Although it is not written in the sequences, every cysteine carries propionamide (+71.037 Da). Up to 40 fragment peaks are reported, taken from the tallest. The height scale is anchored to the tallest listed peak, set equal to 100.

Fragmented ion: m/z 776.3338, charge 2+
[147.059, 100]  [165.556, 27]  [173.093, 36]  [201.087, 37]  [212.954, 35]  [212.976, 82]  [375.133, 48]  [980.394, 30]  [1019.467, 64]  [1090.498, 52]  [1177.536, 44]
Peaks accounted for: 173.09 -> a2 | 201.09 -> b2 | 375.13 -> b3 | 1019.47 -> y8 | 1090.50 -> y9 | 1177.54 -> y10
Sequence: AECSATYTTYQDK (90%)
PTMs: only the fixed ones | Share of listed intensity explained: 51% | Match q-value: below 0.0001 | Observed mass: 1550.653 Da | Residues the ladder does not order: A1-E2, T6-K13

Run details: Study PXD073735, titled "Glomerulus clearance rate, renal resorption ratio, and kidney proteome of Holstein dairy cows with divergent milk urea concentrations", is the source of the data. Sample: Bos taurus. Conditions of this sample: strain: German Holstein; material: kidney cortex and medulla; medium: total mixed ration, 15% crude protein. The digesting enzyme was trypsin. The mass spectrometer used for acquisition was Q Exactive HF.